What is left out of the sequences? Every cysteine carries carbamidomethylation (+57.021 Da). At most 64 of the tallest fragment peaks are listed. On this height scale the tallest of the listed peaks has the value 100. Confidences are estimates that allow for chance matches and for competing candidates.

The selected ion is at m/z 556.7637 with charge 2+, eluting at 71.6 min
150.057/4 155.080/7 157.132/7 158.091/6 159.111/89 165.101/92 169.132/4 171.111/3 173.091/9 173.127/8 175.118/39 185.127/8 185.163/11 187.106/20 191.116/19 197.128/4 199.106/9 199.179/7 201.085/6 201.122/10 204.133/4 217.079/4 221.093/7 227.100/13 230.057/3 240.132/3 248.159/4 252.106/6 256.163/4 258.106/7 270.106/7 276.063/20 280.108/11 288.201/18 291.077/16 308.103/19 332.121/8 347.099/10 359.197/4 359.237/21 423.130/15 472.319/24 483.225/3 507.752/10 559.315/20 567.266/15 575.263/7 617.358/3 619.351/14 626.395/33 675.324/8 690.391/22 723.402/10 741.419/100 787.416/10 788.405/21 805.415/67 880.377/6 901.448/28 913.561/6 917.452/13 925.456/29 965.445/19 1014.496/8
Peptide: FCDAM[+15.9949]LAIR
Estimated probability: 0.99
PTMs: oxidation on M5
Elemental formula: C47H77N13O14S2
Mass error: -2.3 ppm
Precursor neutral mass: 1111.513 Da
Order not fixed by the main ion series: none
Peak assignments:
175.118  y1
288.201  y2
359.237  y3
472.319  y4
619.351  y5
690.391  y6
805.415  y7
965.445  y8
483.225  y8++
308.103  b2
423.130  b3
158.091  y1-NH3
626.395  y6-CH4SO
741.419  y7-CH4SO
901.448  y8-CH4SO
280.108  a2
347.099  int. CDA

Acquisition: Proteolytic enzyme: trypsin. Fragment spectra were generated by HCD and measured on Q Exactive.